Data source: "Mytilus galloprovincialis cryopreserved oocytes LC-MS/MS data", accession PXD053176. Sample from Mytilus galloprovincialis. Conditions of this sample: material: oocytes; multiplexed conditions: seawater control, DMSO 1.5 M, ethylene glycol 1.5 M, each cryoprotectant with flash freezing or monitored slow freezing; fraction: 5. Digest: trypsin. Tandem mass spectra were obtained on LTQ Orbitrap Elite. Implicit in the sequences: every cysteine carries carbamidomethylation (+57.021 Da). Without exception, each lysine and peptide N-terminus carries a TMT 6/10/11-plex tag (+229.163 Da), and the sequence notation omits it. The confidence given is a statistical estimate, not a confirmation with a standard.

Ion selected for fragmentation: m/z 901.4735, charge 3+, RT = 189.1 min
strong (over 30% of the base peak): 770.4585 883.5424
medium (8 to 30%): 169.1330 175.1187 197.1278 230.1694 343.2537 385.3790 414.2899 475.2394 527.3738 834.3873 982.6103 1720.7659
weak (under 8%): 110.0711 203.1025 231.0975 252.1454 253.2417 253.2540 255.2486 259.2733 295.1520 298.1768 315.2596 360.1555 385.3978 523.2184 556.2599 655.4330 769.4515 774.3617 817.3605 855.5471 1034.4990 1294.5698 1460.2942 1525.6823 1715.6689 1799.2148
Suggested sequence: LALQDLVPVTEEMTVPFDYHR
Est. probability: 99%
Modified residues: only the fixed ones | Chemical formula: C120[13C]4H193N28[15N]O36S | Mass error: -0.1 ppm | Explained intensity: 82% | Bonds covered: 11 of 20 | Precursor neutral mass: 2701.399 Da | Order not fixed by the main ion series: P8-M13, T14-V15, P16-D18, Y19-H20
Peak identities: immonium H 110.0711; internal VP-CO 169.1330; y1 175.1187; internal VP 197.1278; internal TE-CO 203.1025; tag ion 230.1694; internal TE 231.0975; y2-NH3 295.1520; internal PVT 298.1768; a1 315.2596; b1 343.2537; internal PFD 360.1555; b2 414.2899; y3 475.2394; internal PFDY 523.2184; b3 527.3738; internal PVTEE 556.2599; b4 655.4330; b5 770.4585; y6-NH3 817.3605; y6 834.3873; a6 855.5471; b6 883.5424; b7 982.6103; y8 1034.4990